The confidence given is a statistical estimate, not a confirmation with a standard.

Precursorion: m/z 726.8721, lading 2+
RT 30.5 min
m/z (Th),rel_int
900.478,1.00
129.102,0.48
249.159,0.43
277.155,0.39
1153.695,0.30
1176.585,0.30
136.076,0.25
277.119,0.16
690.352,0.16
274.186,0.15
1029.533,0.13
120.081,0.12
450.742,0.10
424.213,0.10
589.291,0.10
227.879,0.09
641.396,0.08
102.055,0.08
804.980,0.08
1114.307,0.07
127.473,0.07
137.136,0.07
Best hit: LYFEPLTAEDVR
How sure: very strong
Calculated mass: 1451.7296 Da | Precursor error: +0.0 ppm | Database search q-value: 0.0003 | Residues the ladder does not order: L1-Y2, P5-L6, A8-D10, V11-R12
Peak identities:
900.478 → y8
249.159 → a2
277.155 → b2
1176.585 → y10
136.076 → immonium Y
277.119 → internal FE
690.352 → y6
274.186 → y2
1029.533 → y9
120.081 → immonium F
450.742 → y8^2
589.291 → y5
102.055 → immonium E

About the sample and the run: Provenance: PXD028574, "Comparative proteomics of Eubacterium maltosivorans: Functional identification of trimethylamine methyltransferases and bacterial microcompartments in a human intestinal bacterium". Sample: Eubacterium maltosivorans. Eubacterium maltosivorans, a human gut bacterium, was grown on different quaternary amines (carnitine, choline, betaine) and a further condition to identify proteins such as trimethylamine methyltransferases and bacterial microcompartment proteins involved in their degradation. Each condition was done in two biological replicates and analysed by shotgun proteomics. The proteins had been digested by trypsin. The instrument was Orbitrap Exploris 480, and the fragmentation method was HCD.